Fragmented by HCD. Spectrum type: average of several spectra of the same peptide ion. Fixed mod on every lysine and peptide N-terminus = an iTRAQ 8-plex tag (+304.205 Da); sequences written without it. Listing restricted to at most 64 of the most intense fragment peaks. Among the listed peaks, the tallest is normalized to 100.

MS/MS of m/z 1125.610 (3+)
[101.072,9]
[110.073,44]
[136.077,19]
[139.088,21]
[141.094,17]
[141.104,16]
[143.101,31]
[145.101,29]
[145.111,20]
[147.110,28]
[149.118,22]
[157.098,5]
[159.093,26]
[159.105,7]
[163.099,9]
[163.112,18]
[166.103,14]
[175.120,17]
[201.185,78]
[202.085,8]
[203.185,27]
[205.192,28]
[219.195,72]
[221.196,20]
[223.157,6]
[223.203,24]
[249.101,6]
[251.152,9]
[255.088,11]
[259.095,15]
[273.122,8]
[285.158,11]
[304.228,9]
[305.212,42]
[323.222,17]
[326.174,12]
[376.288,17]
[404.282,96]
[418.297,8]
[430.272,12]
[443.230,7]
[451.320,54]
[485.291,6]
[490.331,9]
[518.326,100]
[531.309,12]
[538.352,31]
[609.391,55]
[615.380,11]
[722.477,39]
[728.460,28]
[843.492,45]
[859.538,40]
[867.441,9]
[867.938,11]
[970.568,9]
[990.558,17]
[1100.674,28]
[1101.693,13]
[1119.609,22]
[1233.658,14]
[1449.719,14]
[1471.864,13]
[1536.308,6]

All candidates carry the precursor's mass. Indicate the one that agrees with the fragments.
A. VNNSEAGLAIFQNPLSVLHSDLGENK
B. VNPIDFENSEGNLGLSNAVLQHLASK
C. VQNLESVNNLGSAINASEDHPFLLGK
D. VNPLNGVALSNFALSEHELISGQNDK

The peptide is VNPIDFENSEGNLGLSNAVLQHLASK (B). A count of matched b and y ions gives 3 for A, 17 for B, 2 for C and 5 for D.

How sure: secure
Peaks accounted for: 518.326 b2, 404.282 b1, 609.391 y3, 451.320 y1, 843.492 b5, 110.073 H immonium, 305.212 whole tag, 859.538 y5, 722.477 y4, 538.352 y2, 728.460 b4, 1100.674 y7, 1119.609 b7, 376.288 a1, 990.558 b6, 1449.719 b10, 1233.658 b8, 1471.864 y11, 1101.693 y7 isotope, 430.272 y5^2+, 326.174 int. PID, 285.158 int. GNL, 615.380 b3, 251.152 int. HL, 101.072 Q immonium, 490.331 a2, 970.568 y6-NH3, 273.122 int. SNA, 202.085 int. NS, 485.291 y6-H2O^2+, 223.157 int. HL-CO